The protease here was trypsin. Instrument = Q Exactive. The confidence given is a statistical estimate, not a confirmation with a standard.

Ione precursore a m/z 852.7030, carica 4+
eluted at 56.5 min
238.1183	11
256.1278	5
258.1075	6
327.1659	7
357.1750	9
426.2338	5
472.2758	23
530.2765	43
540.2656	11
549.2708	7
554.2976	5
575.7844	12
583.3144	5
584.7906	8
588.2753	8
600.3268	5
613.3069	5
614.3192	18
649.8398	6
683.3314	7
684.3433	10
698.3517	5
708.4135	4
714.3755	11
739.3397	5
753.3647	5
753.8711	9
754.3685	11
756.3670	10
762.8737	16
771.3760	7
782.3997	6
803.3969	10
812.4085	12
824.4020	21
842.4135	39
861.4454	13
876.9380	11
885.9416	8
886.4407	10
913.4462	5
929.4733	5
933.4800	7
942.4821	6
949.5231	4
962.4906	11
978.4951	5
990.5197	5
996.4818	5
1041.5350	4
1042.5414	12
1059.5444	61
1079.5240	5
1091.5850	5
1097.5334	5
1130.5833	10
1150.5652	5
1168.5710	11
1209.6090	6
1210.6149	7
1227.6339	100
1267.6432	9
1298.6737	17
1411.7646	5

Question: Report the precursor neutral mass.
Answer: The calculation (m/z − 1.00728) × 4 returns 3406.783 Da.

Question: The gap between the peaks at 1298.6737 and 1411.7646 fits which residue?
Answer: The match is leucine or isoleucine (L/I): gap 113.0909, residue mass 113.0841.

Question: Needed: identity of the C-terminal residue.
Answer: Lysine (K).

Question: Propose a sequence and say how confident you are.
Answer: LQSHFASAPGTAVQEVFLLLAPAPTFNQPVEK 99%

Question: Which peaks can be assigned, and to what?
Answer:
mz,ion
238.1183,int. SAP-H2O
256.1278,int. SAP
258.1075,int. QE
327.1659,int. ASAP
357.1750,int. VQE
426.2338,int. PGTAV
472.2758,y(4)
530.2765,y(9)^2
540.2656,b(11)-H2O^2
549.2708,b(11)^2
575.7844,b(12)-H2O^2
584.7906,b(12)^2
588.2753,int. PTFNQ
613.3069,b(5)
614.3192,y(11)^2
649.8398,y(12)^2
684.3433,b(6)
698.3517,b(14)^2
714.3755,y(6)
753.3647,b(7)-H2O
753.8711,b(15)-H2O^2
754.3685,b(15)-H2O^2 13C
762.8737,b(15)^2
771.3760,b(7)
803.3969,b(16)-H2O^2
812.4085,b(16)^2
824.4020,b(8)-H2O
842.4135,b(8)
861.4454,y(7)
876.9380,b(17)-H2O^2
885.9416,b(17)^2
886.4407,b(17)^2 13C
933.4800,b(18)-H2O^2
942.4821,b(18)^2
962.4906,y(8)
990.5197,b(19)-NH3^2
996.4818,b(10)
1041.5350,y(9)-H2O
1059.5444,y(9)
1079.5240,b(11)-H2O
1097.5334,b(11)
1130.5833,y(10)
1150.5652,b(12)-H2O
1168.5710,b(12)
1210.6149,y(11)-NH3
1227.6339,y(11)
1267.6432,b(13)
1298.6737,y(12)
1411.7646,y(13)

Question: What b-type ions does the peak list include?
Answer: b5, b6, b7, b8, b10, b11, b12, b13, b14, b15, b16, b17 and b18.